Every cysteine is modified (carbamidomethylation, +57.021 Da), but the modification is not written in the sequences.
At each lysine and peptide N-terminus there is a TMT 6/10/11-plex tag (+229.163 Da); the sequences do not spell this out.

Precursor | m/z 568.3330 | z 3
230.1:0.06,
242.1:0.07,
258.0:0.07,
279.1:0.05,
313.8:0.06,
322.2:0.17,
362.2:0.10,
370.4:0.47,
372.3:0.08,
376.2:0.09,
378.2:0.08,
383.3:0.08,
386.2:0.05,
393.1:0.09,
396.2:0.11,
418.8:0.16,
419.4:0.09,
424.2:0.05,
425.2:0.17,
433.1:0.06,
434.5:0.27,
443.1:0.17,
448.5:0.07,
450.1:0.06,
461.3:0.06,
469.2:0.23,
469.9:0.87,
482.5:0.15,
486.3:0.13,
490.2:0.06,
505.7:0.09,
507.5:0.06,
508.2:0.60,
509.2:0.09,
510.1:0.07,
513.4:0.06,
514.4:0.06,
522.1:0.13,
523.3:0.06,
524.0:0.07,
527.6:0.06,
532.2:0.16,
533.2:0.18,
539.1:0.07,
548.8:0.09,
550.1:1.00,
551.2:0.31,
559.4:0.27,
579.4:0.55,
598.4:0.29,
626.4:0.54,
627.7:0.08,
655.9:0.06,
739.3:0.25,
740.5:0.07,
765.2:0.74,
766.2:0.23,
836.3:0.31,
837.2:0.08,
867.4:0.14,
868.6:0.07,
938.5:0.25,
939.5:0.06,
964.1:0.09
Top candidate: VLALIQAWADAFR
How sure: almost certain
Molecular formula: C78[13C]4H128N19[15N]O19 | Calculated monoisotopic mass: 1701.9769 Da | Share of listed intensity explained: 59% | Bond coverage: 9 of 12 | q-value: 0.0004 | Order not shown by the fragments: V1-A3, F12-R13
Explained peaks:
* 322.2 = y2
* 370.4 = b5(2+)
* 376.2 = y3-NH3
* 383.3 = y6(2+)
* 393.1 = y3
* 418.8 = y7(2+)
* 424.2 = b2-H2O
* 425.2 = b6-H2O(2+) or b2-NH3
* 434.5 = b6(2+)
* 469.9 = b7(2+)
* 490.2 = y4-H2O
* 508.2 = y4
* 509.2 = y4 M+1
* 513.4 = b3
* 539.1 = y9(2+)
* 579.4 = y5
* 598.4 = b9(2+) or a4
* 626.4 = b4
* 655.9 = b10(2+)
* 739.3 = b5
* 740.5 = b5 M+1
* 765.2 = b12(2+) or y6
* 836.3 = y7
* 837.2 = y7 M+1
* 867.4 = b6
* 868.6 = b6 M+1
* 938.5 = b7
* 939.5 = b7 M+1

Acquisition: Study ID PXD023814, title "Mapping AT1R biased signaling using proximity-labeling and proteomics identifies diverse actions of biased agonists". The sample material stems from Homo sapiens. Sample conditions: material: cells (streptavidin-enriched proximity-labeled proteins); genotype: doxycycline-inducible AT1R-APEX overexpression; extract: biotin-streptavidin enrichment; method: TMT multiplexed labeling, Orbitrap. Proteins were digested with trypsin. Fragmentation mode: CID. The fragment scans are low resolution (about ±0.5 m/z).